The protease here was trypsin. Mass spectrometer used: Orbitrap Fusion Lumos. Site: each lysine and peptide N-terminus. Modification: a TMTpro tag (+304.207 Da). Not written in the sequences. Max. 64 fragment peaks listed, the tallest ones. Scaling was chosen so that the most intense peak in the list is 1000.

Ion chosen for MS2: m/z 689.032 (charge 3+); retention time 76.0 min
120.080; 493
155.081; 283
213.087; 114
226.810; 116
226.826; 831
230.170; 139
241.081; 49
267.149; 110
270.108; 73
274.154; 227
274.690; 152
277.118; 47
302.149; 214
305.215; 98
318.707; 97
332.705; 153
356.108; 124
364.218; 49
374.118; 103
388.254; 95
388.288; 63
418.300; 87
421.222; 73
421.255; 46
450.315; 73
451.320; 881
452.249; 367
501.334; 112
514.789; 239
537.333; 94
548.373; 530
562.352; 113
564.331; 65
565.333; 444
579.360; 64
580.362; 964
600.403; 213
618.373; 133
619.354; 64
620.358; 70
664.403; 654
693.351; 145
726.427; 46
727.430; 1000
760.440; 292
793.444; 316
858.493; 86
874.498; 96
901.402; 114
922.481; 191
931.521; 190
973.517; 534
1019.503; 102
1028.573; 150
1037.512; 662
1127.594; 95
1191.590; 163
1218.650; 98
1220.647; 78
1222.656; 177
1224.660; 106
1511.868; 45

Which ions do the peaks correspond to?
451.320 y1, 580.362 y2, 727.430 y3, 364.218 y3 2+, 874.498 y4, 931.521 y5, 1028.573 y6, 514.789 y6 2+, 452.249 b1, 565.333 b2, 664.403 b3, 793.444 b4, 922.481 b5, 1037.512 b6, 1191.590 b8, 562.352 y2-H2O, 501.334 b2-CH4SO, 600.403 b3-CH4SO, 858.493 b5-CH4SO, 973.517 b6-CH4SO, 1019.503 b6-H2O, 1127.594 b8-CH4SO, 537.333 a2, 155.081 int(PG), 213.087 int(DP), 270.108 int(DPG), 277.118 int(FE), 302.149 int(PGF), 356.108 int(EED-H2O), 374.118 int(EED), 120.080 immonium F, 305.215 tag ion

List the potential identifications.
{"M[Oxidation]LVEEDPGFFEK": "high, 99%"}